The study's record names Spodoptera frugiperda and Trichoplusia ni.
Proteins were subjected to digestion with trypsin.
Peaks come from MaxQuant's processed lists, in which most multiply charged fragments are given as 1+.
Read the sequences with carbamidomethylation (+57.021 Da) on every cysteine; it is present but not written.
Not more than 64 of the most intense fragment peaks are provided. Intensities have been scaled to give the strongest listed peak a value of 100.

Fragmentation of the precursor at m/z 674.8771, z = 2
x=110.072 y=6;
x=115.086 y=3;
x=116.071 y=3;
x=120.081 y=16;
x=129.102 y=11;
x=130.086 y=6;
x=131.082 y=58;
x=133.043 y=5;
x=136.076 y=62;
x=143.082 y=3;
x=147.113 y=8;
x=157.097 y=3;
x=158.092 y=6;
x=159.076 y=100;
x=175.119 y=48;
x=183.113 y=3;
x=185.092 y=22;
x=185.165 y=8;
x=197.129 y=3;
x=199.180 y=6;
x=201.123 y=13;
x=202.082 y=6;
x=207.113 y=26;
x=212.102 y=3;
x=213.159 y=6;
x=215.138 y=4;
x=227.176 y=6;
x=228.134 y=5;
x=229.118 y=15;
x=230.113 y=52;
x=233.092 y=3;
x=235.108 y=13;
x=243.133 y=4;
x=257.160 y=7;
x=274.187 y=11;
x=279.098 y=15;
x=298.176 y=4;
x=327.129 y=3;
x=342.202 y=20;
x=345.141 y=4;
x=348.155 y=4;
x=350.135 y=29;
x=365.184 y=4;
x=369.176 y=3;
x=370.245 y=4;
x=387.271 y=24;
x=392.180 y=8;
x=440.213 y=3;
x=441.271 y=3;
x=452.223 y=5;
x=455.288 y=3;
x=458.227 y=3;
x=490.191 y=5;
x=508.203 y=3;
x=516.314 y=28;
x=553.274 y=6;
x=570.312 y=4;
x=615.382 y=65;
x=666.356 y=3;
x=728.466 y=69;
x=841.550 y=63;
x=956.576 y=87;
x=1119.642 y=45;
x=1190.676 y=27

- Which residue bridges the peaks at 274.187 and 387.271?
  For a gap of 113.084, the match is leucine or isoleucine (L/I), with residue mass 113.084.

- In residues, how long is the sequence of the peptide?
  The peptide is 12 residues long.

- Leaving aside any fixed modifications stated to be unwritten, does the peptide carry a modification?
  No, nothing to report.

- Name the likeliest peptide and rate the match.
  1. SAAYDLLVELVR, 0.99

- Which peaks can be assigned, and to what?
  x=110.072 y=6 [?];
x=115.086 y=3 [int AA-CO];
x=116.071 y=3 [?];
x=120.081 y=16 [?];
x=129.102 y=11 [?];
x=130.086 y=6 [?];
x=131.082 y=58 [a2];
x=133.043 y=5 [?];
x=136.076 y=62 [immonium Y];
x=143.082 y=3 [int AA];
x=147.113 y=8 [?];
x=157.097 y=3 [?];
x=158.092 y=6 [y1-NH3];
x=159.076 y=100 [b2];
x=175.119 y=48 [y1];
x=183.113 y=3 [?];
x=185.092 y=22 [?];
x=185.165 y=8 [int LV-CO];
x=197.129 y=3 [?];
x=199.180 y=6 [int LL-CO];
x=201.123 y=13 [int DL-CO];
x=202.082 y=6 [?];
x=207.113 y=26 [int AY-CO];
x=212.102 y=3 [b3-H2O];
x=213.159 y=6 [int LV];
x=215.138 y=4 [int EL-CO];
x=227.176 y=6 [int LL];
x=228.134 y=5 [?];
x=229.118 y=15 [int DL];
x=230.113 y=52 [b3];
x=233.092 y=3 [?];
x=235.108 y=13 [int AY];
x=243.133 y=4 [int EL];
x=257.160 y=7 [y2-NH3];
x=274.187 y=11 [y2];
x=279.098 y=15 [int YD];
x=298.176 y=4 [?];
x=327.129 y=3 [?];
x=342.202 y=20 [int DLL];
x=345.141 y=4 [?];
x=348.155 y=4 [?];
x=350.135 y=29 [int AYD];
x=365.184 y=4 [?];
x=369.176 y=3 [?];
x=370.245 y=4 [y3-NH3];
x=387.271 y=24 [y3];
x=392.180 y=8 [int YDL];
x=440.213 y=3 [?];
x=441.271 y=3 [int DLLV];
x=452.223 y=5 [?];
x=455.288 y=3 [int LLVE];
x=458.227 y=3 [?];
x=490.191 y=5 [b5-H2O];
x=508.203 y=3 [b5];
x=516.314 y=28 [y4];
x=553.274 y=6 [?];
x=570.312 y=4 [?];
x=615.382 y=65 [y5];
x=666.356 y=3 [?];
x=728.466 y=69 [y6];
x=841.550 y=63 [y7];
x=956.576 y=87 [y8];
x=1119.642 y=45 [y9];
x=1190.676 y=27 [y10]

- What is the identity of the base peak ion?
  The ion observed at m/z 159.076 is b2. It represents the first 2 residues (SA), charge 1+.